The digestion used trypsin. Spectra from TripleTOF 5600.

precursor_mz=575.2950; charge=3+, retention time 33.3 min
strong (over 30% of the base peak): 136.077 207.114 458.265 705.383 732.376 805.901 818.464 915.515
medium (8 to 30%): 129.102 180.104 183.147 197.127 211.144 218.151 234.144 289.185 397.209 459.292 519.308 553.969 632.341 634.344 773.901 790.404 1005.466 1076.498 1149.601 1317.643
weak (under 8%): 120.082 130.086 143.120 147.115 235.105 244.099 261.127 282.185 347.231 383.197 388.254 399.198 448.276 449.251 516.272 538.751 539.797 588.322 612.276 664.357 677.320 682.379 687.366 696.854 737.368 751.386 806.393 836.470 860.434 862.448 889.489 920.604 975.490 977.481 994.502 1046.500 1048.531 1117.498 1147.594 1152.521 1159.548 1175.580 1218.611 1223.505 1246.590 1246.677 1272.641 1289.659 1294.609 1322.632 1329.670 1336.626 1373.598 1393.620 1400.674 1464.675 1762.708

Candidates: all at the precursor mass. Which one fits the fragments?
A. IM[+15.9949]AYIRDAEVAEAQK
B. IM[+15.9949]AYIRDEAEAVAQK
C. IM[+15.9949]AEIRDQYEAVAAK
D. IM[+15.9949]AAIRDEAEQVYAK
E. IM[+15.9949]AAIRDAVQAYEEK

Option: C; peptide: IM[+15.9949]AEIRDQYEAVAAK. Matched b and y ions: 5 for A, 5 for B, 13 for C, 6 for D and 5 for E.

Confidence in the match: 99%
Fragment matches: y1-H2O+ at 129.10 | y1-NH3+ at 130.09 | Y immonium at 136.08 | y1+ at 147.12 | b2-CH4SO+ at 197.13 | y2+ at 218.15 | b2+ at 261.13 | y3+ at 289.19 | y4+ at 388.25 | b4-CH4SO+ at 397.21 | y5+ at 459.29 | y11++ at 632.34 | y12++ at 696.85 | y13++ at 732.38 | y7+ at 751.39 | y14-CH4SO++ at 773.90 | y14++ at 805.90 | y9+ at 994.50 | b11+ at 1336.63